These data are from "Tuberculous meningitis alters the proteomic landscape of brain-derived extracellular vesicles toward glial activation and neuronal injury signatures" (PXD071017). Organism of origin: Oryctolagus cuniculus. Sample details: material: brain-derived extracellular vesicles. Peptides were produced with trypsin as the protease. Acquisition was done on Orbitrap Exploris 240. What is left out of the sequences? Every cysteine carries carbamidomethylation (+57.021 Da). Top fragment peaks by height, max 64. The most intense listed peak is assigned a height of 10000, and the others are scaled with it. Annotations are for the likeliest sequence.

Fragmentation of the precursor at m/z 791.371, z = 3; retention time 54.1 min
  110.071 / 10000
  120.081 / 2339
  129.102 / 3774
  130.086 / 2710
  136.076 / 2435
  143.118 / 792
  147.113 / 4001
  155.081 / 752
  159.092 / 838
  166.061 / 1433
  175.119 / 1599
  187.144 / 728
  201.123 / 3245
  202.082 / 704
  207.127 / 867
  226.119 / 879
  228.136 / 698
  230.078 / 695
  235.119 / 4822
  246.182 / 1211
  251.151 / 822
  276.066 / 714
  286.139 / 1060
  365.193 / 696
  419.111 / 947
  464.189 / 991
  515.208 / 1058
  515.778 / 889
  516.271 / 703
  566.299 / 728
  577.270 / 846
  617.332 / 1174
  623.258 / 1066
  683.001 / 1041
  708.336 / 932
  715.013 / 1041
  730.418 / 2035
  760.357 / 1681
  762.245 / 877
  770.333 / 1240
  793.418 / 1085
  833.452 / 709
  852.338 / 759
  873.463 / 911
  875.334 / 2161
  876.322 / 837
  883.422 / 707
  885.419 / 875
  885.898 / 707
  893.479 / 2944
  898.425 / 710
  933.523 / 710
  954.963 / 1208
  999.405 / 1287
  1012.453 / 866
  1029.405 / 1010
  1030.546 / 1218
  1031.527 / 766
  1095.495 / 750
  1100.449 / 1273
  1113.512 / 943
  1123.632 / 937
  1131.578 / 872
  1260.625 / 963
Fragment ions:
imm H: 110.071
internal PH: 235.119
y_1: 147.113
y_1-H2O: 129.102
y_7: 893.479
y_1-NH3: 130.086
imm Y: 136.076
imm F: 120.081
y_6: 730.418
b_8: 999.405
internal PHLCDF: 770.333
y_8: 1030.546
y_2: 246.182
y_15++: 954.963
y_5: 617.332
b_4: 464.189
y_10: 1260.625
b_18++: 1113.512
y_8++: 515.778
y_9: 1131.578
internal PH-CO: 207.127
b_5: 577.270
internal HL: 251.151
b_7: 852.338
y_9++: 566.299
internal CD: 276.066
y_14++: 898.425
a_2: 202.082
internal LN: 228.136
b_2: 230.078
Best match: NDPHLCDFIETHYLNEQVK (confidence 99%)
Formula: C104H154N28O34S; Share of listed intensity explained: 60%; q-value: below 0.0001; Order taken from the database: N1-D2, P3-H4, C6-D7, N15-Q17